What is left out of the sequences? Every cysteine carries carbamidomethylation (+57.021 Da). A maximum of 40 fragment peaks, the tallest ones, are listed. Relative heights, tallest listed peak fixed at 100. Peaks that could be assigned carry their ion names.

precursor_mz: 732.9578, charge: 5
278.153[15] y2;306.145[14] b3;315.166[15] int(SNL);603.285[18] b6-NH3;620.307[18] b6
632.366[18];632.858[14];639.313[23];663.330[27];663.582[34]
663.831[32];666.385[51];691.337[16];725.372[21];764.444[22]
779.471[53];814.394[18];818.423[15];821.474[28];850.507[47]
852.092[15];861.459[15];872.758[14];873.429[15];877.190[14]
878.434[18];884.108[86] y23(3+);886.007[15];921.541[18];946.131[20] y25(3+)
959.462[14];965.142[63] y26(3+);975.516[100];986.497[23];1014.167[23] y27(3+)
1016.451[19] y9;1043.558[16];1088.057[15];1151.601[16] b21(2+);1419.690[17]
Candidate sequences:
#1 SAFSNLFGGEPLSYTRFSLARQVDGDNSHVEMK at M+1: highly likely
Modifications: none | Elemental formula: C160H243N45O52S | Theoretical neutral mass: 3658.7474 Da | Source protein: Transferrin receptor protein 1 (TFRC, P02786) | Residues: 7-39 | Taxon: Homo sapiens | Observed mass: 3659.753 Da (M+1 peak)
Likely also present: ILFRYAGPEDDAAITLAFSK (3+, m/z 733.39): 666.385 is y6 | 764.444 is b6 | 779.471 is y7 | 821.474 is b7 | 850.507 is y8 | 921.541 is y9 | 1419.690 is b13

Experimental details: This sample is of Homo sapiens origin. The sample: strain: U2OS; treatment: hydroxyurea; time: 24 h; extract: His10-SUMO-2 conjugate purification (denaturing). Protein digestion was performed with trypsin. How were the ions fragmented? By HCD.